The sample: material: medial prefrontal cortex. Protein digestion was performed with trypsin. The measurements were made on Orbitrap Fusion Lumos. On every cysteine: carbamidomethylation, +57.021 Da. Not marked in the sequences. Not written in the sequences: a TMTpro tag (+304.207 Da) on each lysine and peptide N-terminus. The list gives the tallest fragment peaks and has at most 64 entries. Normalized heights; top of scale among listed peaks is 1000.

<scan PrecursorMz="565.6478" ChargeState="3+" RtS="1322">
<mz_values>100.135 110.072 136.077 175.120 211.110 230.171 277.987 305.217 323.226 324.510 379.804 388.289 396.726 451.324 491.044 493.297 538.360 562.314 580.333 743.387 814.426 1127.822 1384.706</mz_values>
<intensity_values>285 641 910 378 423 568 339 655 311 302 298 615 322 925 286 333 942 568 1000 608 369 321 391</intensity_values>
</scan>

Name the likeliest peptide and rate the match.
TSSYASQQSK
Assignment confidence: 0.99

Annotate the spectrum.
{"immonium Y": 136.077, "tag ion": 305.217, "y1": 451.324, "b2": 493.297, "y2": 538.360, "b3-18": 562.314, "b3": 580.333, "b4": 743.387, "b5": 814.426}

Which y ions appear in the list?
y1 and y2.

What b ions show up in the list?
b2, b3, b4 and b5.

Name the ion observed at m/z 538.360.
That peak, m/z 538.360, is y2: the last 2 residues (SK), charge 1+.

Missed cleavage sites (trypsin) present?
Missed sites: 0.